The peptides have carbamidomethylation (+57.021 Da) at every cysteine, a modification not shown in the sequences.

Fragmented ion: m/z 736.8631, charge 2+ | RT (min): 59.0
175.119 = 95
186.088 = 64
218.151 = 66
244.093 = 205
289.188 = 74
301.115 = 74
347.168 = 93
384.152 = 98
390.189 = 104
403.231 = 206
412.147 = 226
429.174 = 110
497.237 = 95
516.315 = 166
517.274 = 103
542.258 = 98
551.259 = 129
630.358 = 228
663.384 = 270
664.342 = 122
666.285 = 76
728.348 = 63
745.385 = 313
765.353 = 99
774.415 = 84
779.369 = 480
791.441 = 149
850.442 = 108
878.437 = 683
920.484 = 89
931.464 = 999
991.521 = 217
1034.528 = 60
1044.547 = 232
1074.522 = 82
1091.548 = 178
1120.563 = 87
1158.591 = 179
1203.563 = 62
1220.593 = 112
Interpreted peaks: y1+ (175.119), y3+ (347.168), y4+ (517.274), y5+ (630.358), y6+ (745.385), y7+ (931.464), y8+ (1044.547), y9+ (1158.591), b3+ (244.093), b5+ (429.174), b6+ (542.258), b5-NH3+ (412.147), int(AN) (186.088), int(DAN) (301.115)
Sequence: AGDANIWDLK(ac)GDR
Assignment confidence: very high
Modified residues: acetylation on K10
Formula: C63H97N19O22
Calculated mass: 1471.7056 Da
Precursor mass error: +4.1 ppm
Explained intensity: 43%
Cleavages seen: 9 of 12
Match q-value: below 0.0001
Protein: tRNA (guanosine(18)-2'-O)-methyltransferase (TRM3, Q07527)
Protein positions: 1178-1190
Species: Saccharomyces cerevisiae
Precursor neutral mass: 1471.712 Da

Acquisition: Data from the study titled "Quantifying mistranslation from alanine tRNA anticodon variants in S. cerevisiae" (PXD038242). Derived from Saccharomyces cerevisiae. The digestion used trypsin. Precursors were fragmented using HCD; instrument: Orbitrap Eclipse.